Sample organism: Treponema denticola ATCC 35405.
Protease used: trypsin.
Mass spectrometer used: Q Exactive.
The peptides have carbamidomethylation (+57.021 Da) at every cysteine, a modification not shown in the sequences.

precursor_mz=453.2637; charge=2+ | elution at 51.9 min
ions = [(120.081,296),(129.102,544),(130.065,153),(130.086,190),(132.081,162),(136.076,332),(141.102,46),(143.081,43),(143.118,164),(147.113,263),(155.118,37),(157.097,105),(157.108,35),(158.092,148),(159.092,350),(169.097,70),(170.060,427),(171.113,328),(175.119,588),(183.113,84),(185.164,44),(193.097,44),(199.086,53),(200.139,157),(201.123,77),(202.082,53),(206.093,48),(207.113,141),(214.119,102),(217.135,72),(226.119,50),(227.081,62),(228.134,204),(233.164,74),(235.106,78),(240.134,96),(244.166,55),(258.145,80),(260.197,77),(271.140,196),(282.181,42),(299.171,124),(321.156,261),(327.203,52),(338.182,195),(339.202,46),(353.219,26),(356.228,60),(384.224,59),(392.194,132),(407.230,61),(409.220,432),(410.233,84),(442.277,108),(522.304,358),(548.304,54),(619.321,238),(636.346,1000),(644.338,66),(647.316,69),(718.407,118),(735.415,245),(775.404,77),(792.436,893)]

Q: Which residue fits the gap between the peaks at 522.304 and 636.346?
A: That is a gap of 114.042, so it matches asparagine (N) (residue mass 114.043).

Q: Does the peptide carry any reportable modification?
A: No, there is none to report.

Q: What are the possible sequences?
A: LGVNLAYR
Confidence: 0.99

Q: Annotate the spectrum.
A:
129.102: internal GV-CO
136.076: imm(Y)
143.118: a2+
157.097: internal GV
157.108: y1-H2O+
158.092: y1-NH3+
171.113: b2+
175.119: y1+
200.139: internal NL-CO
207.113: internal AY-CO
214.119: internal VN
228.134: internal NL
235.106: internal AY
271.140: internal GVN
299.171: internal NLA
321.156: y2-NH3+
327.203: internal VNL
338.182: y2+
356.228: a4+
384.224: b4+
392.194: y3-NH3+
409.220: y3+
522.304: y4+
619.321: y5-NH3+
636.346: y5+
735.415: y6+
775.404: y7-NH3+
792.436: y7+

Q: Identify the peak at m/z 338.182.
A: The peak at m/z 338.182 is assigned to y2+, which represents the last 2 residues (YR), charge 1+.

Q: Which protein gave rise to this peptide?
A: Major outer sheath protein (TDE_0405, F7IWF6), residues 81 to 88.

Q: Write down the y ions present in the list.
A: y1, y2, y3, y4, y5, y6 and y7.